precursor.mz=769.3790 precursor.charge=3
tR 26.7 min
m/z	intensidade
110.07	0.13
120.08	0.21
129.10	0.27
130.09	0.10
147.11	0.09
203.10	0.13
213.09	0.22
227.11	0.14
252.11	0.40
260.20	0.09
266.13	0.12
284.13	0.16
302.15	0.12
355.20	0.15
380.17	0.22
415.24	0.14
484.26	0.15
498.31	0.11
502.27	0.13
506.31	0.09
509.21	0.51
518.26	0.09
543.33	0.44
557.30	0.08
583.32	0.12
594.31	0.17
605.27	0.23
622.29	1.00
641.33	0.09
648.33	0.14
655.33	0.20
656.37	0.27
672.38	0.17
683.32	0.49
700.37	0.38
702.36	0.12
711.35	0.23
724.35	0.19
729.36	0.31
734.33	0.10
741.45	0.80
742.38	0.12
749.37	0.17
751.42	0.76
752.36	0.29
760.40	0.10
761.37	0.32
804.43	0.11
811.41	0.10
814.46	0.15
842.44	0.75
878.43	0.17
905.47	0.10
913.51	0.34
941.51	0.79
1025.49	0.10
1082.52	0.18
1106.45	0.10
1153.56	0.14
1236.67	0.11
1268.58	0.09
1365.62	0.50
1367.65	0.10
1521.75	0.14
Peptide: RTTPEGSIVPDAGFETGTDDLK (near certain)
Molecular formula: C98H156N26O38; Calculated monoisotopic mass: 2305.1074 Da; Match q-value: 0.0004; Protein: Dissimilatory adenylylsulfate reductase beta subunit (SAMN02745219_03057, A0A1M6L4Y0); Residues: 105-126; Peptide ends: one end was not made by the enzyme; Stretches of unproven order: R1-S7, G17-D20
Fragment matches: b9 941.51; b8 842.44; y13 1365.62; y13++ 683.32; a9 913.51; b7 729.36; y1-H2O 129.10; b7-H2O 711.35; imm F 120.08; y14-NH3++ 724.35; y10 1082.52; y7 749.37; y8 878.43; int(PEG) 284.13; y6 648.33; y11 1153.56; int(PEGSIV) 583.32; y1-NH3 130.09; y9 1025.49; y12 1268.58; y2 260.20; b13++ 641.33; y1 147.11

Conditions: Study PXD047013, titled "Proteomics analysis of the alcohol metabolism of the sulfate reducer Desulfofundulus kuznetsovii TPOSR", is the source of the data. Derived from Desulfofundulus sp. TPOSR. Enzyme used for proteolysis: trypsin. For these measurements the instrument was Orbitrap Exploris 480 and fragmentation was done by HCD.